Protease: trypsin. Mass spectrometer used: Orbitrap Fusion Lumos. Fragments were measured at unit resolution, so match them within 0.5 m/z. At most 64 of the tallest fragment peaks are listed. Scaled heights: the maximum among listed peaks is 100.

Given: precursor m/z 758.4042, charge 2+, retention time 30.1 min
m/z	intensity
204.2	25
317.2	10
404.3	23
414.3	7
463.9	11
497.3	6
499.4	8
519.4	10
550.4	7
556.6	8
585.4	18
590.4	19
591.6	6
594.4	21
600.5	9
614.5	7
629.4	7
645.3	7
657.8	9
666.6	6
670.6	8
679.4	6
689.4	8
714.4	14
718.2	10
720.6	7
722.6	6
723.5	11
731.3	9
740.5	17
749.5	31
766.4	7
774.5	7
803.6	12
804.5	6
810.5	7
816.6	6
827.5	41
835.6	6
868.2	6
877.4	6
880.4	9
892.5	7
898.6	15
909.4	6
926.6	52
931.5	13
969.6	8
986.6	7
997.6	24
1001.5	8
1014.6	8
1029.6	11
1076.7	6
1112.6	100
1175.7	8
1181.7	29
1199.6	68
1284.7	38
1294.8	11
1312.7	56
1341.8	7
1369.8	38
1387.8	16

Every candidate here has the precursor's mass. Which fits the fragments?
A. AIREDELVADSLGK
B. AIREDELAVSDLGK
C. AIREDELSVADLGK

AIREDELVADSLGK, option A.

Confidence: 0.99
Assignments:
204.2 y2+
317.2 y3+
404.3 y4+
414.3 b7++
463.9 b8++
499.4 b9++
519.4 y5+
585.4 b5+
590.4 y6+
591.6 y6+ 13C
600.5 b11++
666.6 y12++
689.4 y7+
714.4 b6+
749.5 precursor-H2O++
810.5 b7-NH3+
827.5 b7+
898.6 a8+
926.6 b8+
931.5 y9+
969.6 a9+
997.6 b9+
1029.6 y10-NH3+
1112.6 b10+
1175.7 y11+
1181.7 b11-H2O+
1199.6 b11+
1284.7 a12+
1294.8 b12-H2O+
1312.7 b12+
1341.8 a13+
1369.8 b13+